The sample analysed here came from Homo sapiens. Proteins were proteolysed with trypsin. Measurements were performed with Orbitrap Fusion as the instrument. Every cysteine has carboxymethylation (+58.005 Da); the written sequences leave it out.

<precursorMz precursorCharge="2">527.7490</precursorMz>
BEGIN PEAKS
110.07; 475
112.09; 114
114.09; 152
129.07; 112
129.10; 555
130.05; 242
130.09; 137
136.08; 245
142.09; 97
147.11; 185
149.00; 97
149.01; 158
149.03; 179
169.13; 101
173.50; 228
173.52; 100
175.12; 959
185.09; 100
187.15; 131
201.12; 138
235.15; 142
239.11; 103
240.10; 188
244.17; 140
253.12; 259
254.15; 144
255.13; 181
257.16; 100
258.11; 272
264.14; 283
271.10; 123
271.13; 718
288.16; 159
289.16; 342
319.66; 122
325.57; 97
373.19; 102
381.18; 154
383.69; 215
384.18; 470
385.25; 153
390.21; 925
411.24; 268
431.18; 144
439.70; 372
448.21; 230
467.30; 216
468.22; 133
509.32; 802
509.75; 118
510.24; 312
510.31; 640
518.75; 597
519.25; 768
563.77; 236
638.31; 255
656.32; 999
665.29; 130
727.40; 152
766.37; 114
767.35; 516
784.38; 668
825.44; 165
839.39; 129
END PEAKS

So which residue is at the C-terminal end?
Arginine [R].

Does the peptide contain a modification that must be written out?
Yes, report formylation on the N-terminus.

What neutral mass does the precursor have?
With 1.00728 as the proton mass, (m/z − 1.00728) × 2 = 1053.483 Da.

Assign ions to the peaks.
110.07 imm H
112.09 imm R-NH3
114.09 a1
142.09 b1
175.12 y1
240.10 int(EQ-H2O)
253.12 b2-H2O
255.13 y4-H2O++
258.11 int(EQ)
264.14 y4++
271.13 b2
289.16 y2
319.66 y5-H2O++
373.19 y3-NH3
381.18 b3-H2O
383.69 y6-H2O++
384.18 y6-NH3++
390.21 y3
448.21 y7-H2O++
510.24 y4-NH3
518.75 p-H2O++
638.31 y5-H2O
656.32 y5
665.29 b5
766.37 y6-H2O
767.35 y6-NH3
784.38 y6

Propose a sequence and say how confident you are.
[Formyl]-LEQEHTNR
Confidence in the match: 0.85

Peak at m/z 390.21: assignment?
You are looking at y3 at m/z 390.21, which corresponds to the last 3 residues (TNR), charge 1+.

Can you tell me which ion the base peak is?
The peak at m/z 656.32 is the ion y5, which here means the last 5 residues (EHTNR), charge 1+.

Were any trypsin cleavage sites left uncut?
None were missed.